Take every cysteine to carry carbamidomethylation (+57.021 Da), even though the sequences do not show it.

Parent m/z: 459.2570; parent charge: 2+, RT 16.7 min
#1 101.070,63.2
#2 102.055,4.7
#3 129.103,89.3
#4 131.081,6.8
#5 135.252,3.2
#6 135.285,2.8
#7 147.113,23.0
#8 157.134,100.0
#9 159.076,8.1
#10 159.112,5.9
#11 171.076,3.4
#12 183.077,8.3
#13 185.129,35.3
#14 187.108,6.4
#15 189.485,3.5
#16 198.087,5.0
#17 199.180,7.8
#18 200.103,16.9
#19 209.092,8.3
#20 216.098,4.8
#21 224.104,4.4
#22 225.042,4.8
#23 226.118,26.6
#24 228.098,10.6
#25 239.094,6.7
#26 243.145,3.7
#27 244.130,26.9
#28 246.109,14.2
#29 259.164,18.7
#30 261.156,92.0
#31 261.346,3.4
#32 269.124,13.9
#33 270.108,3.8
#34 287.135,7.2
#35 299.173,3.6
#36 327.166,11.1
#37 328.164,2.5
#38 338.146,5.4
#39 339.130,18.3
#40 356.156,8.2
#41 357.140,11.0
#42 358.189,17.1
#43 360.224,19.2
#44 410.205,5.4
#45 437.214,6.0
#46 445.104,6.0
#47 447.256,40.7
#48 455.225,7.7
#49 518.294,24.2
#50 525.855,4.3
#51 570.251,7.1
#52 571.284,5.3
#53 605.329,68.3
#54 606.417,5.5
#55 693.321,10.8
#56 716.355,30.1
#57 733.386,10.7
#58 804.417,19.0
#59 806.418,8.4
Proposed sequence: LAQSASVNK (prob. 0.99)
PTMs: none
Mass error: +1.8 ppm
Order taken from the database: none
Assigned peaks:
  101.07 imm. Q
  129.10 y1-H2O
  131.08 int. SA-CO
  147.11 y1
  157.13 a2
  159.08 int. SA
  159.11 int. SV-CO
  185.13 b2
  187.11 int. SV
  198.09 int. QS-H2O
  200.10 int. AQ
  216.10 int. QS
  228.10 int. SAS-H2O
  243.15 y2-H2O
  244.13 y2-NH3
  246.11 int. SAS
  261.16 y2
  269.12 int. AQS-H2O
  287.14 int. AQS
  358.19 y7-H2O 2+
  360.22 y3
  447.26 y4
  518.29 y5
  605.33 y6
  716.36 y7-NH3
  733.39 y7
  804.42 y8

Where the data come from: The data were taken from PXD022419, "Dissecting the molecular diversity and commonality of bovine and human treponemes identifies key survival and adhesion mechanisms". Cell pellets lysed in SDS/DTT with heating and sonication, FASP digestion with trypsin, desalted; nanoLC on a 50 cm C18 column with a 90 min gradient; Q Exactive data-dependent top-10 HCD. Digestion: trypsin. Mass spectrometer used: Q Exactive.